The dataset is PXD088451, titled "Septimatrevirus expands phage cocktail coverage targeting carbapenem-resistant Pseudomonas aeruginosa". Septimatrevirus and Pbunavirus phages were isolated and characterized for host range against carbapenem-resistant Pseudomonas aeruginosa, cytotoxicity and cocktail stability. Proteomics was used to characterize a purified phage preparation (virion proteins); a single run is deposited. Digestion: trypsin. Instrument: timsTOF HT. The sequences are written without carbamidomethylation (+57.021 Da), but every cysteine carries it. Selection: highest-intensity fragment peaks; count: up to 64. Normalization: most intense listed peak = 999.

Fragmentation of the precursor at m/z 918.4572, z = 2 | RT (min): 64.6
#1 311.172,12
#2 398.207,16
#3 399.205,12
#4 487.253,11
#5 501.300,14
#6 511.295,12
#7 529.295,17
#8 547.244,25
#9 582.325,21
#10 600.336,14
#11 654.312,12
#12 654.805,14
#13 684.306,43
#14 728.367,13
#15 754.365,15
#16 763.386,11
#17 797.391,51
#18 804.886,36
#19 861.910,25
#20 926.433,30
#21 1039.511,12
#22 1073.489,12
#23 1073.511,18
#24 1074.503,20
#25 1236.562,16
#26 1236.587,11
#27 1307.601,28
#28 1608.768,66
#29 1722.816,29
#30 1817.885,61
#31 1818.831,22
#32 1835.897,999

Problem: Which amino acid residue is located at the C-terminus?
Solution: Arginine, symbol R.

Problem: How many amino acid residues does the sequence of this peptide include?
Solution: Peptide length = 15 residues.

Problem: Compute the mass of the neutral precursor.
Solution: The expression (m/z − 1.00728) × 2 evaluates to 1834.900 Da.

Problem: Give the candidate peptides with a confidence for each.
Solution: LNTSLAYFEIHEENR
Confidence: near certain
Other candidates: none

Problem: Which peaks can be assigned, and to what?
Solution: [(311.172, "b3-H2O"), (398.207, "b4-H2O"), (501.300, "a5"), (529.295, "b5"), (547.244, "y4"), (582.325, "b6-H2O"), (600.336, "b6"), (654.312, "y10^2"), (684.306, "y5"), (754.365, "y12^2"), (797.391, "y6"), (804.886, "y13^2"), (861.910, "y14^2"), (926.433, "y7"), (1039.511, "b9"), (1073.511, "y8"), (1236.562, "y9"), (1307.601, "y10"), (1608.768, "y13"), (1722.816, "y14"), (1835.897, "precursor")]